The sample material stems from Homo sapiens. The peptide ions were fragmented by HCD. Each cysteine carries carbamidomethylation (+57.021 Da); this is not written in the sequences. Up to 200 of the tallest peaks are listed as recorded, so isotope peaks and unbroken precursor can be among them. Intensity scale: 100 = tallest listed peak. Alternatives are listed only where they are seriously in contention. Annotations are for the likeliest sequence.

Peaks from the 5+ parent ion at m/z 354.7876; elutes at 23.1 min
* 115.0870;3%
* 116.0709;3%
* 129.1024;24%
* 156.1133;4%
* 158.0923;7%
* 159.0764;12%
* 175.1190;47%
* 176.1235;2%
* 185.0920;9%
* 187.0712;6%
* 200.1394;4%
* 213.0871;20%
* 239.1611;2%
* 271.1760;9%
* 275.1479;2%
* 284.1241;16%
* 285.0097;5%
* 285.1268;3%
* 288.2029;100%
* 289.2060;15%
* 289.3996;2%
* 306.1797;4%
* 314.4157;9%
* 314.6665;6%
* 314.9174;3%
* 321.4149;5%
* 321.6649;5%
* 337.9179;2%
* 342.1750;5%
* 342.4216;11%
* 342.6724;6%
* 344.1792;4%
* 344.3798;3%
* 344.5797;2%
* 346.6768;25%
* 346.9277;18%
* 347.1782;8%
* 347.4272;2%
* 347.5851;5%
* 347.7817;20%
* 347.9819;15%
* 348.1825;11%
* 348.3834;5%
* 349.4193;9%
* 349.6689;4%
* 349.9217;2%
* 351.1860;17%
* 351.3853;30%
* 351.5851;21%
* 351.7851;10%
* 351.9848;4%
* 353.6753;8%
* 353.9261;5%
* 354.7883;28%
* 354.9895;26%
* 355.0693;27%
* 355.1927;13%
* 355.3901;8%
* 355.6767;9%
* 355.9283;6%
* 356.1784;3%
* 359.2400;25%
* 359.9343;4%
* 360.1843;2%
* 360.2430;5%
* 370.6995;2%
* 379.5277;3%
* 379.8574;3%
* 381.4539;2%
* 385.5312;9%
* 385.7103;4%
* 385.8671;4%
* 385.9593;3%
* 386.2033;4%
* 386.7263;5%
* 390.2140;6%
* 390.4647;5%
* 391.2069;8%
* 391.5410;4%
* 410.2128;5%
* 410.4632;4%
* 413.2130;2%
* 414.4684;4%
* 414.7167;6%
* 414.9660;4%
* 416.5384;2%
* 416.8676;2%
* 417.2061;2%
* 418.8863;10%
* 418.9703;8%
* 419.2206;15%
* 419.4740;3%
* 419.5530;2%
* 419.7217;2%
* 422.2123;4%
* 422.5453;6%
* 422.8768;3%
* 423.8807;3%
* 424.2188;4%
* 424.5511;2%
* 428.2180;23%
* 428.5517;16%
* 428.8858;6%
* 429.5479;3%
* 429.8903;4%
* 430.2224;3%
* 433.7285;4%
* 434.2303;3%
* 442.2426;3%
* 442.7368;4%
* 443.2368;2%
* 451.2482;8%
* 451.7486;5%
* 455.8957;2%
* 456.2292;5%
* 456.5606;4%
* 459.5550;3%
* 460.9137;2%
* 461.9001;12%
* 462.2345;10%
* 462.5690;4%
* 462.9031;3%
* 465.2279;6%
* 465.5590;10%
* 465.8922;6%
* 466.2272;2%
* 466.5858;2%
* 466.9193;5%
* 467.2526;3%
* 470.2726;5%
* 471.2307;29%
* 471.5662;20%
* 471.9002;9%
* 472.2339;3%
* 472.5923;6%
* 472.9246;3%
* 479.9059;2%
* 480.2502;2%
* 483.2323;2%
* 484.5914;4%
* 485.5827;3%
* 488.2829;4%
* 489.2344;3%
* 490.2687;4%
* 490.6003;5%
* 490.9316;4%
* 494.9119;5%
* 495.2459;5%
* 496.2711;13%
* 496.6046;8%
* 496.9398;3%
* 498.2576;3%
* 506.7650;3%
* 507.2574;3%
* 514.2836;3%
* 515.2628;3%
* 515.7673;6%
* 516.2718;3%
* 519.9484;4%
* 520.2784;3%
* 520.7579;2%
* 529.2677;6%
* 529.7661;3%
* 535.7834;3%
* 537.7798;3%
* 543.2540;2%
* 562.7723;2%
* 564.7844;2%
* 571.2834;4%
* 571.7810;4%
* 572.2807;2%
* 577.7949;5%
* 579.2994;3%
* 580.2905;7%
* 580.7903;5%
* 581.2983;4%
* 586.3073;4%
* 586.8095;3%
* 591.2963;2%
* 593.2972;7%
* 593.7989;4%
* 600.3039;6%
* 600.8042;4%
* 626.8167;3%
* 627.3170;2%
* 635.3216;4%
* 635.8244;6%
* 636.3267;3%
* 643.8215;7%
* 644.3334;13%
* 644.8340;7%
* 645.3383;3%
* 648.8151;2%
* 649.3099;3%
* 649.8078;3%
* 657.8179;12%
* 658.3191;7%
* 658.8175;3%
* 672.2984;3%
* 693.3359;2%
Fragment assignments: 288.2029: y2; 175.1190: y1; 351.3853: parent-NH3 5+; 471.2307: b12 3+; 354.7883: parent 5+; 354.9895: parent 5+ iso1; 359.2400: y3; 428.2180: b11 3+; 351.5851: parent-NH3 5+ iso1; 471.5662: b12 3+ iso1; 213.0871: b2; 351.1860: parent-H2O 5+; 428.5517: b11 3+ iso1; 284.1241: b3; 289.2060: y2 iso1; 644.3334: y10 2+; 496.2711: y12 3+; 355.1927: parent 5+ iso2; 159.0764: internal-DA-CO; 351.7851: parent-NH3 5+ iso2; 471.9002: b12 3+ iso2; 271.1760: y2-NH3; 385.5312: b10 3+; 185.0920: a2; 355.3901: parent 5+ iso3; 496.6046: y12 3+ iso1; 451.2482: y7 2+; 580.2905: y9 2+; 158.0923: y1-NH3; 644.8340: y10 2+ iso1; 428.8858: b11 3+ iso2; 472.5923: y11 3+; 635.8244: y10-NH3 2+; 187.0712: internal-DA; 515.7673: y8 2+; 470.2726: y4-H2O; 580.7903: y9 2+ iso1; 577.7949: b10 2+; 386.7263: y6 2+; 494.9119: b13 3+; 360.2430: y3 iso1; 495.2459: b13 3+ iso1; 451.7486: y7 2+ iso1; 344.1792: y8 3+; 442.7368: y7-NH3 2+; 385.8671: b10 3+ iso1; 386.2033: internal-DAAK; 351.9848: parent-NH3 5+ iso3; 571.2834: y9-H2O 2+; 200.1394: internal-AK; 519.9484: y13 3+; 488.2829: y4; 306.1797: b6 2+; 571.7810: y9-H2O 2+ iso1; 496.9398: y12 3+ iso2; 636.3267: y10-NH3 2+ iso1; 442.2426: y7-H2O 2+; 645.3383: y10 2+ iso2; 507.2574: y8-NH3 2+; 516.2718: y8 2+ iso1; 506.7650: y8-H2O 2+; 472.2339: b12 3+ iso3; 285.1268: b3 iso1; 472.9246: y11 3+ iso1; 520.2784: y13 3+ iso1; 370.6995: b7 2+; 443.2368: parent 4+; 572.2807: y9-H2O 2+ iso2; 543.2540: internal-EERQ; 176.1235: y1 iso1
Suggested sequence: PDAAKKEEERQEALR
Assignment confidence: confident
PTMs: none
Molecular formula: C73H124N24O27
Monoisotopic mass: 1768.9068 Da
Precursor mass error: -2.9 ppm
Bonds covered: 13 of 14
Taxon: Homo sapiens
Measured neutral mass: 1768.902 Da
Order not shown by the fragments: P1-D2